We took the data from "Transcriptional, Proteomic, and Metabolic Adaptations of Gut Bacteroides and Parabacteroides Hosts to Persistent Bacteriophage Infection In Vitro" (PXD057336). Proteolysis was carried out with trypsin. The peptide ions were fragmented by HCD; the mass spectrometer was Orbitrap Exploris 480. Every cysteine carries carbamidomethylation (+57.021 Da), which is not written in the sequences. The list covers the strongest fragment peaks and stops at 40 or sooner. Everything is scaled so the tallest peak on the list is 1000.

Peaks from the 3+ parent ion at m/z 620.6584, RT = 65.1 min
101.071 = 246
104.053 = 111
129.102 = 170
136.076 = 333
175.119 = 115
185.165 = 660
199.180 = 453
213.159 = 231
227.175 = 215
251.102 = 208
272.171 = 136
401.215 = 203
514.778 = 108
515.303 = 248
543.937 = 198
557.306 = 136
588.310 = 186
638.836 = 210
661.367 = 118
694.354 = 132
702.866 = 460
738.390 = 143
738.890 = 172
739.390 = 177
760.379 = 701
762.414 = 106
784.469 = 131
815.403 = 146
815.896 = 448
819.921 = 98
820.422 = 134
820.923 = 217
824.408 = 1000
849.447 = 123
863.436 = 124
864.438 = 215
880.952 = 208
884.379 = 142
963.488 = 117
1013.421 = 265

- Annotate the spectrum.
  - y1 +R, 175.119
- y2 +P, 272.171
- y4 +SR, 515.303
- y9++, 514.778
- y10++ +F, 588.310
- y11++ +T, 638.836
- y12++ +Q, 702.866
- y13++ +D, 760.379
- y14++ +Q, 824.408
- y15++ +L, 880.952
- b2 +VL, 213.159
- y12-NH3++, 694.354
- y14-NH3++, 815.896
- a2, 185.165
- Imm-Q, 101.071

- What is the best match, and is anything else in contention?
  VLQDQTFEVLGDSRPR (99%)
Further peaks fit a co-eluting peptide: DYNSTFIPER [z=2] - y3 401.215, y5 661.367, y6 762.414, y7 849.447, y8 963.488